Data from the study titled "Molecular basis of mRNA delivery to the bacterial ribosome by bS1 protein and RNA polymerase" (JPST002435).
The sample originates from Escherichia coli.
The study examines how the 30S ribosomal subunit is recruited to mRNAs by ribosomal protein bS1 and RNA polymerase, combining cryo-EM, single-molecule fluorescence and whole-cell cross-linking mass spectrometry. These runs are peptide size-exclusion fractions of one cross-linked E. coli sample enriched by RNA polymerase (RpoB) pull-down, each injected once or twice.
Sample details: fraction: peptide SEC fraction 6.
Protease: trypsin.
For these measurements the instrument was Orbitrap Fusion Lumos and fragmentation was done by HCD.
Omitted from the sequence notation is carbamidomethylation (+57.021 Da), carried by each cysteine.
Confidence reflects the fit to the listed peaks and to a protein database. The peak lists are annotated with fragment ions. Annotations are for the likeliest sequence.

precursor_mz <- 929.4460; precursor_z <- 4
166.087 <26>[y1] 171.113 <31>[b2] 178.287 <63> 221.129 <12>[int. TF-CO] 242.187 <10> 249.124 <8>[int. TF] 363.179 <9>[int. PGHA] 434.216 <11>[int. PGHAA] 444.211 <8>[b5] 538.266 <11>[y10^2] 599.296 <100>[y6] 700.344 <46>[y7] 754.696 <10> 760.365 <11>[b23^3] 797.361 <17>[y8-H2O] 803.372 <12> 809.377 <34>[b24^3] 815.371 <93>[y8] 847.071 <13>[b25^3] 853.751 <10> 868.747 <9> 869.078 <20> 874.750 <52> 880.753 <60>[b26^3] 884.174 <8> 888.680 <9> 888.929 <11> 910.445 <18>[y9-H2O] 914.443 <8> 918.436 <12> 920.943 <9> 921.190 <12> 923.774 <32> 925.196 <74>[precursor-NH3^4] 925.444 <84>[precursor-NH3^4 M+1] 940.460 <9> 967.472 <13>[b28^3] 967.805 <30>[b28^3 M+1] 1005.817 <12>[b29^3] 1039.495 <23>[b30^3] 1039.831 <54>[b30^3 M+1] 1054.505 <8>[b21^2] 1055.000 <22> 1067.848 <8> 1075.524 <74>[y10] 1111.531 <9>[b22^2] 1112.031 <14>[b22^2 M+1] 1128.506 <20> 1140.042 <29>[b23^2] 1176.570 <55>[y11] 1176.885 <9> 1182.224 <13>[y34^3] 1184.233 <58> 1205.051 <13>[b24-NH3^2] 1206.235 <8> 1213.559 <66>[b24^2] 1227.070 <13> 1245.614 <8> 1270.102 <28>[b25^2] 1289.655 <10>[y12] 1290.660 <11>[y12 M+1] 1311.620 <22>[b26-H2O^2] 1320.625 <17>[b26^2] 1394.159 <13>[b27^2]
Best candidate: VASGEAGGITQHIGAYHVETENGM(ox)ITFLDTPGHAAF - very likely, 90%
Mods: oxidation on M24; Molecular formula: C163H244N44O54S; Calculated mass: 3713.7420 Da; Error: +3.5 ppm; Bonds covered: 13 of 35; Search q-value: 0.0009; Organism: Escherichia coli; Neutral mass: 3713.755 Da; Specificity: one end was not made by the enzyme